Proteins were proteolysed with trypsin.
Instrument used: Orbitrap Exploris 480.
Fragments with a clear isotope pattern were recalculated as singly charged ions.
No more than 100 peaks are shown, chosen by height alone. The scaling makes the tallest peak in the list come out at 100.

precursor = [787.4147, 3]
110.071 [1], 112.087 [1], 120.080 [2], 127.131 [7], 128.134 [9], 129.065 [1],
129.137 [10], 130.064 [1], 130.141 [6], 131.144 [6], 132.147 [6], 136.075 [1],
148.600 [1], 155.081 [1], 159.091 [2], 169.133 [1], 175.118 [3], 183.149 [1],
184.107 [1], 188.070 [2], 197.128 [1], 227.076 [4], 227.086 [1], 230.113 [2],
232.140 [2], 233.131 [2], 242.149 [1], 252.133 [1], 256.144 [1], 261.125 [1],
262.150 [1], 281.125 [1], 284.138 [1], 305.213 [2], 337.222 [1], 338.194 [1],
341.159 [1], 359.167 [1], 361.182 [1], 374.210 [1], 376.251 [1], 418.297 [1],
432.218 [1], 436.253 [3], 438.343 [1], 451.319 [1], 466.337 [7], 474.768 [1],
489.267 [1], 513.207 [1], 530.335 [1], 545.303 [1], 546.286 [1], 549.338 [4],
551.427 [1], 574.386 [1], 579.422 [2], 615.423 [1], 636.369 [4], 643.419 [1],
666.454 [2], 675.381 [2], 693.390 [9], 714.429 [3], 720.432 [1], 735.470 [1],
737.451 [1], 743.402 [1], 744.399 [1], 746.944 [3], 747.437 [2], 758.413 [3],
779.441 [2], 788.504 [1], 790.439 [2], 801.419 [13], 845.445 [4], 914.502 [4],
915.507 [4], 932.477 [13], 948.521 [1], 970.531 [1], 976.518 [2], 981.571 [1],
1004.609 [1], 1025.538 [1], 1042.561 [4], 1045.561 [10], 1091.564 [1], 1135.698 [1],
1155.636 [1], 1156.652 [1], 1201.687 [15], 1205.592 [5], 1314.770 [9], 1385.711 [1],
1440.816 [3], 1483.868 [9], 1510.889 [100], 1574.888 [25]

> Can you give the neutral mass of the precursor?
In daltons, 2359.222, from (m/z − 1.00728) × 3.

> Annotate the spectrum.
175.12 → y(1)
232.14 → y(2)
361.18 → y(3)
432.22 → y(4)
545.30 → y(5)
744.40 → y(7)
801.42 → y(8)
914.50 → y(9)
1042.56 → y(10)
1155.64 → y(11)
436.25 → b(1)
549.34 → b(2)
636.37 → b(3)
693.39 → b(4)
790.44 → b(5)
976.52 → b(6)
1205.59 → b(9)
1025.54 → y(10)-NH3
675.38 → b(4)-H2O
948.52 → a(6)
242.15 → internal-IGA
341.16 → internal-GPW
513.21 → internal-PWGGD
112.09 → imm. R-NH3
159.09 → imm. W
305.21 → whole tag
127.13 → reporter ion
128.13 → reporter ion
129.14 → reporter ion
130.14 → reporter ion
131.14 → reporter ion
132.15 → reporter ion
915.51 → y(9) isotope

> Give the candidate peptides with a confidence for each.
  [TMTpro]-MLSGPWGGDLQIGAQLAEGR (almost certain, 99%)

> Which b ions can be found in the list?
b1, b2, b3, b4, b5, b6 and b9.

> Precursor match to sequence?
The calculated value is m/z 787.4166, and the resulting error is -2.4 ppm.